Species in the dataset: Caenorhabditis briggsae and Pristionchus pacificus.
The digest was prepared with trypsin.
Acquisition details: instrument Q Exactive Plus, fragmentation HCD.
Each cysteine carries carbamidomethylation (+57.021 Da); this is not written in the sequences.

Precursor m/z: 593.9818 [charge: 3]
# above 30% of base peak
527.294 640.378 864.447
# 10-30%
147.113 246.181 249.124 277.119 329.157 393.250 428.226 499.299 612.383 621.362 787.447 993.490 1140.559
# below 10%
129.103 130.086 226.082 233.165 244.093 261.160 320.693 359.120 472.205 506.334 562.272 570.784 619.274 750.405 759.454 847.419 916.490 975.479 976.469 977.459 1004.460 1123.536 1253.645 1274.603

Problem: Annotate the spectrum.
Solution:
y1-H2O+ 129.10
y1-NH3+ 130.09
y1+ 147.11
EN-H2O internal 226.08
IF-CO internal 233.17
EN internal 244.09
y2+ 246.18
FE-CO internal 249.12
IF internal 261.16
FE internal 277.12
b6++ 320.69
b3+ 329.16
NED internal 359.12
y3+ 393.25
b4+ 428.23
NEDL internal 472.21
a5+ 499.30
y4+ 506.33
b5+ 527.29
y9-NH3++ 562.27
y9++ 570.78
a6+ 612.38
y5+ 621.36
b6+ 640.38
y6+ 750.41
a7+ 759.45
b7+ 787.45
y7-NH3+ 847.42
y7+ 864.45
b8+ 916.49
y8-H2O+ 975.48
y8-NH3+ 976.47
y8+ 993.49
y9-NH3+ 1123.54
y9+ 1140.56
y10+ 1253.65
b11+ 1274.60

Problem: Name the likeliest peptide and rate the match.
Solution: {"RGDVVIFENEDLFVK": "very strong"}

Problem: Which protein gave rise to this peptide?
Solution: Uncharacterized protein (WBGene00094952, A0A2A6BJL2, Pristionchus pacificus), residues 1598 to 1612 (shared; other genes: 1).

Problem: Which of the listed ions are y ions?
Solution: y1, y2, y3, y4, y5, y6, y7, y8, y9 and y10.